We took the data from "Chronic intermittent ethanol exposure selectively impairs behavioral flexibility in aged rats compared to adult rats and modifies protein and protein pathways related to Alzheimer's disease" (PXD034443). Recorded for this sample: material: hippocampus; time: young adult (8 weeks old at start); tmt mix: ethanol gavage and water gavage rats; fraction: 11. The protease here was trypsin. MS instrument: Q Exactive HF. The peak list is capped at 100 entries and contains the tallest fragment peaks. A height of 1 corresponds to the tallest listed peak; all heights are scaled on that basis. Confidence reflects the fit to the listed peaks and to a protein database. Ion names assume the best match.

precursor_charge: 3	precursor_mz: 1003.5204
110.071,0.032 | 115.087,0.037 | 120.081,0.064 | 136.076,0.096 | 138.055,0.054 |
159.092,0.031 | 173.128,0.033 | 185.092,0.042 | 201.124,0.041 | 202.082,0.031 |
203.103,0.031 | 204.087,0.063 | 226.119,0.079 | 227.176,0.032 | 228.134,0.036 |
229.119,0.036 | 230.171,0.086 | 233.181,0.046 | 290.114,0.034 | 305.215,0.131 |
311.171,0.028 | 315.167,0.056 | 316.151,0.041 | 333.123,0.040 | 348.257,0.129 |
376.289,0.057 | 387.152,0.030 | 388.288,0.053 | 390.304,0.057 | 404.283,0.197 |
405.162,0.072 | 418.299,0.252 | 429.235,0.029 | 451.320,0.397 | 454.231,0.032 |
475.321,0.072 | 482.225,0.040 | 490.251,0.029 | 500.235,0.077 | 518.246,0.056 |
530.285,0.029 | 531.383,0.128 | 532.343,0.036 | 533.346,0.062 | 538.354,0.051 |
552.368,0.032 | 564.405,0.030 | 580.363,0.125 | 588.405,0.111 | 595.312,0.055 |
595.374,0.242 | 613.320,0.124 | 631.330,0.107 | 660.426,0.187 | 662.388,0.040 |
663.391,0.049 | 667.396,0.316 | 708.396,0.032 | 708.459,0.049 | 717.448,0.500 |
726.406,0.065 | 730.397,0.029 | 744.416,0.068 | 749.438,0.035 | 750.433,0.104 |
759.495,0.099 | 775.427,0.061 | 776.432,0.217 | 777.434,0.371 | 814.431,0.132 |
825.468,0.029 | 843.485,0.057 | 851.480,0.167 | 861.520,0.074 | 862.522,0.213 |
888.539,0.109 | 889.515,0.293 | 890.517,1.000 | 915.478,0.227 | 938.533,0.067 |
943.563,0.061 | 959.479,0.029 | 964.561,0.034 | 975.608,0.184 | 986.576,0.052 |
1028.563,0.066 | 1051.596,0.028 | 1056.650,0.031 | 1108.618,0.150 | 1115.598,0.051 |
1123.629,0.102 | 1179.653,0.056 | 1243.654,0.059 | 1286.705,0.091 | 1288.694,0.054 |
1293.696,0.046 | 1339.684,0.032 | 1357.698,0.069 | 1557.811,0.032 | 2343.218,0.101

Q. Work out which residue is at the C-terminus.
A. K, lysine.

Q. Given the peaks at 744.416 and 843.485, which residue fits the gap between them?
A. Taking the difference yields 99.069, in agreement with valine (V), residue mass 99.068.

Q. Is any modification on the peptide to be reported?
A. Reportable modification: yes; oxidation on M22 and a TMTpro tag on K25.

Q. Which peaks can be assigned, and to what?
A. y1 at 451.32, y2 at 580.36, y3 at 667.40, y4 at 814.43, y5 at 915.48, y6 at 1028.56, y7 at 1115.60, y9 at 1243.65, y10 at 1357.70, y12 at 1557.81, b2 at 203.10, b4 at 405.16, b5 at 518.25, b6 at 631.33, b7 at 744.42, b8 at 843.49, b12 at 1288.69, y4-CH4SO at 750.43, y5-CH4SO at 851.48, y6-CH4SO at 964.56, y7-CH4SO at 1051.60, y8-CH4SO at 1108.62, y9-CH4SO at 1179.65, y10-H2O at 1339.68, y21-H2O++ at 1293.70, b2-H2O at 185.09, b4-H2O at 387.15, b5-H2O at 500.24, b6-H2O at 613.32, b7-H2O at 726.41, b8-H2O at 825.47, a5 at 490.25, internal SNL at 315.17, internal SDL at 316.15, internal MSN at 333.12, internal SDLL at 429.24, imm(Y) at 136.08, tag ion at 305.22

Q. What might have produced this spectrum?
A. TTSDLLLVMSNLYSLNAGSLTM[+15.9949]SEK[+304.2071]
Est. probability: 99%
Close rivals: nothing close